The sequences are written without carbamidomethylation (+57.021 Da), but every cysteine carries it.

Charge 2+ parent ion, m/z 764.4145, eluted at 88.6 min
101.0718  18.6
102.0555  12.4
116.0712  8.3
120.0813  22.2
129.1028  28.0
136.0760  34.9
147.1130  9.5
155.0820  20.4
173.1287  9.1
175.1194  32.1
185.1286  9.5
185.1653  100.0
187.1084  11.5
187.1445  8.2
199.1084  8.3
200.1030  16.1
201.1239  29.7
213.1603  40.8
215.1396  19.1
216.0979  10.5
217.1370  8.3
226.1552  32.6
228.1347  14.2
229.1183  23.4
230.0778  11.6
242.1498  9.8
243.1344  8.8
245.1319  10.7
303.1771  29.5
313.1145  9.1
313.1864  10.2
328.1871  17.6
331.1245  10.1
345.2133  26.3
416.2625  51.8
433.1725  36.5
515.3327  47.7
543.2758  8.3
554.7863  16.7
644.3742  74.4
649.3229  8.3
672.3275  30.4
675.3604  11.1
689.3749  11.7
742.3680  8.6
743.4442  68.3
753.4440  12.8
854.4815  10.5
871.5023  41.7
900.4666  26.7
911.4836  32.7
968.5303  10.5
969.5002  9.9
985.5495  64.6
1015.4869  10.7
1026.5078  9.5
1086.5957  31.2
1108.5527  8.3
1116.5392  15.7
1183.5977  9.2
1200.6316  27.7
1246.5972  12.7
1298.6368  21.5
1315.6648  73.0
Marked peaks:
ion	m/z
y1	175.1194
y2	303.1771
y3	416.2625
y4	515.3327
y5	644.3742
y6	743.4442
y7	871.5023
y8	985.5495
y9	1086.5957
y10	1200.6316
y11	1315.6648
b2	213.1603
b3	328.1871
b5	543.2758
y7-NH3	854.4815
y10-NH3	1183.5977
y11-NH3	1298.6368
y11-H2O++	649.3229
a2	185.1653
internal VE-CO	201.1239
internal NT	216.0979
internal QV	228.1347
internal VE	229.1183
internal DN	230.0778
internal LQ	242.1498
internal DNT-H2O	313.1145
internal DNT	331.1245
imm. Q	101.0718
imm. E	102.0555
Peptide matches:
* LVDNTNQVEVLQR | confident, 99%
PTMs: none; Calculated monoisotopic mass: 1526.8053 Da; Error: +6.0 ppm; Cleavages seen: 11 of 12; Measured neutral mass: 1526.814 Da; Order taken from the database: L1-V2

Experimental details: The sample derives from Homo sapiens. Sample details: material: cultured cells; method: SILAC triplex (light, medium, heavy), Q Exactive HCD DDA; mixed cell types: embryonic stem cells, embryonic stem cell-derived MSC, bone marrow-derived MSC; extract: chromatin-bound protein fraction; fraction: 1. Peptides were fragmented with HCD.